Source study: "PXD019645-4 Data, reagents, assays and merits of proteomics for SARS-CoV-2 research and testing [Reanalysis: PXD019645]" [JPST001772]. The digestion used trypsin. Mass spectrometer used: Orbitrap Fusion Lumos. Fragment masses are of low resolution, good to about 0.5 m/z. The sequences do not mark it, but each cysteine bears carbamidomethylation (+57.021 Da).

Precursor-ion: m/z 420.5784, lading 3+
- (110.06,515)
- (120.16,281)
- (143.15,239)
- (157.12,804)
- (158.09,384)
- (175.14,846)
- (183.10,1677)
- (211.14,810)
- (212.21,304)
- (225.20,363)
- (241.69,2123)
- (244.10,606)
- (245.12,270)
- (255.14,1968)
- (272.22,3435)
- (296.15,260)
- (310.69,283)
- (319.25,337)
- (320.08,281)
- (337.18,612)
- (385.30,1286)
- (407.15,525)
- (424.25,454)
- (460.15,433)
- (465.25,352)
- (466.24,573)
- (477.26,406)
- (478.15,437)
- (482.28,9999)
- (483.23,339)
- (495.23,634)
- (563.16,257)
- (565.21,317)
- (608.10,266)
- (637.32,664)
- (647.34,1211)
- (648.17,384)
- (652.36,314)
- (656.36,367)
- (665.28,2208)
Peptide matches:
1) QAHSALGIPLPR (confidence 99%)
PTMs: none; Monoisotopic mass: 1258.7146 Da; Matched intensity: 80%; Order not fixed by the main ion series: Q1-H3
Marked peaks: 175.14 is y1 +R | 272.22 is y2 +P | 385.30 is y3 +L | 482.28 is y4 +P | 241.69 is y4++ | 652.36 is y6 +GI | 337.18 is b3 +QAH | 424.25 is b4 +S | 495.23 is b5 +A | 665.28 is b7 +LG | 157.12 is y1-H2O | 255.14 is y2-NH3 | 465.25 is y4-NH3 | 183.10 is b2-NH3 | 319.25 is b3-H2O | 407.15 is b4-NH3 | 477.26 is b5-H2O | 647.34 is b7-H2O | 110.06 is immonium H | 483.23 is y4 13C | 648.17 is b7-H2O 13C